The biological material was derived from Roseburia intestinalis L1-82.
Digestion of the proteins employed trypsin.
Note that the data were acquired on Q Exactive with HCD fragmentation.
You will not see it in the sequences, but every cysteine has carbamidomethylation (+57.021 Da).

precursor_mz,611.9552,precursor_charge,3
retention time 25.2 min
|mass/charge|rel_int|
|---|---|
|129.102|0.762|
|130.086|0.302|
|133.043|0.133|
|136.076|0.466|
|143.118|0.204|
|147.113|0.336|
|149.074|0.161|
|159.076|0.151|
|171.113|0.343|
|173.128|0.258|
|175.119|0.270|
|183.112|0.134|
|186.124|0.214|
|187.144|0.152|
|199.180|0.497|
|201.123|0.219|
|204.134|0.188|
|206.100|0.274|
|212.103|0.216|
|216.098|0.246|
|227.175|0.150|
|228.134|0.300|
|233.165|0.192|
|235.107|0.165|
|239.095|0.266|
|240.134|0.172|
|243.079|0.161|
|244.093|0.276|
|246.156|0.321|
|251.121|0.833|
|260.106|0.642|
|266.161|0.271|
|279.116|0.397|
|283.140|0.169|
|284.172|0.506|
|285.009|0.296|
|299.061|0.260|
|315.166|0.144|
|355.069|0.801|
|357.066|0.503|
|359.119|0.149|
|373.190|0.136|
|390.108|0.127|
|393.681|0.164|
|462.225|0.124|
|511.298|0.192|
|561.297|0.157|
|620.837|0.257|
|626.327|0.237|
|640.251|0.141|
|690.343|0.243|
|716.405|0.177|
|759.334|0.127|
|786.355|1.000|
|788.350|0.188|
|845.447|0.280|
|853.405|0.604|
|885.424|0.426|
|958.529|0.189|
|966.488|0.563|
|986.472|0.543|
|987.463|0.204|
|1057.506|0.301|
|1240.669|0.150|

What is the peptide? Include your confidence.
#1 LGTNEDFATVCDNLHK (prob. 0.99)

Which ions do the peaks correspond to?
147.113  y1
284.172  y2
511.298  y4
626.327  y5
786.355  y6
393.681  y6(2+)
885.424  y7
986.472  y8
1057.506  y9
171.113  b2
129.102  y1-H2O
130.086  y1-NH3
266.161  y2-H2O
759.334  b7-H2O
143.118  a2
359.119  internal NED
390.108  internal CDN
133.043  Imm-C(cam)
Likely also present: MFINSPNAIEGNRIEK [z=3] - b2 279.116, y6 716.405, y7 845.447, y8 958.529, y11 1240.669